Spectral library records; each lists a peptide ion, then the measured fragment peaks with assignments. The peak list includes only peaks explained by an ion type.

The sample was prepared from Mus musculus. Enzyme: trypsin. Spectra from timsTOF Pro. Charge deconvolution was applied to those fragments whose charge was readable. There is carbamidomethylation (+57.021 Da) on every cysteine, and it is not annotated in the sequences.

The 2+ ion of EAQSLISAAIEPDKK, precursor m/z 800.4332
275.212 : 0.13 <y2>
311.132 : 0.20 <b3-H2O>
343.196 : 0.20 <internal ISAA>
398.163 : 0.42 <b4-H2O>
416.173 : 0.39 <b4>
487.282 : 0.64 <y4>
511.250 : 0.25 <b5-H2O>
529.269 : 0.19 <b5>
598.325 : 0.21 <y5-H2O>
691.382 : 0.19 <y13-H2O²⁺>
871.467 : 0.07 <b9>
958.518 : 1.00 <y9>
984.523 : 0.14 <b10>
1071.609 : 0.15 <y10>
1184.676 : 0.20 <y11>
P(correct): 0.99

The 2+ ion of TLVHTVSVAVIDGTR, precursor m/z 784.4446
258.145 : 0.15 <internal SVA>
333.188 : 0.51 <y3>
451.265 : 0.22 <b4>
534.303 : 0.34 <b5-H2O>
543.279 : 0.12 <y5-H2O>
552.306 : 0.25 <b5>
627.842 : 0.63 <y12²⁺>
633.368 : 0.53 <b6-H2O>
642.347 : 0.21 <y6-H2O>
651.381 : 0.21 <b6>
660.368 : 0.18 <y6>
697.380 : 0.18 <b14²⁺>
731.396 : 0.18 <y7>
830.476 : 0.20 <y8>
837.487 : 0.24 <b8>
899.496 : 1.00 <y9-H2O>
917.507 : 0.56 <y9>
1007.601 : 0.13 <b10>
1016.565 : 0.73 <y10>
1100.607 : 0.11 <y11-NH3>
1117.626 : 1.00 <y11>
1236.663 : 0.99 <y12-H2O>
1254.681 : 0.17 <y12>
1353.751 : 0.34 <y13>
P(correct): 0.99

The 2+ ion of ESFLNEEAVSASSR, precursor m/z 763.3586
346.140 : 0.22 <b3-H2O>
364.148 : 0.20 <b3>
403.191 : 0.09 <y4-NH3>
507.250 : 0.44 <y5>
606.320 : 0.56 <y6>
677.360 : 0.25 <y7>
806.393 : 1.00 <y8>
917.443 : 0.08 <y9-H2O>
935.445 : 0.18 <y9>
936.449 : 0.20 <y9+i>
1032.458 : 0.08 <y10-NH3>
1049.481 : 0.77 <y10>
1162.575 : 0.19 <y11>
P(correct): 0.99

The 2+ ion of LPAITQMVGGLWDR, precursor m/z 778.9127
282.179 : 0.24 <b3>
703.348 : 0.67 <y6>
802.411 : 0.66 <y7>
854.484 : 0.17 <b8>
933.462 : 0.17 <y8>
968.513 : 0.09 <b10>
1162.561 : 0.31 <y10>
1258.603 : 0.08 <y11-NH3>
1443.742 : 0.42 <y13>
1556.813 : 1.00 <parent>
P(correct): 0.99

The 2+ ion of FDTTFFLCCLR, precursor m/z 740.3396
235.107 : 0.05 <a2>
249.120 : 0.03 <internal TF>
263.100 : 0.05 <b2>
346.140 : 0.06 <b3-H2O>
364.146 : 0.20 <b3>
431.201 : 0.08 <y3-NH3>
447.185 : 0.27 <b4-H2O>
448.233 : 0.14 <y3>
608.261 : 0.55 <y4>
612.264 : 0.08 <b5>
721.344 : 0.91 <y5>
851.388 : 0.05 <y6-NH3>
868.416 : 1.00 <y6>
1015.480 : 0.87 <y7>
1116.530 : 0.23 <y8>
1217.572 : 0.20 <y9>
P(correct): 0.99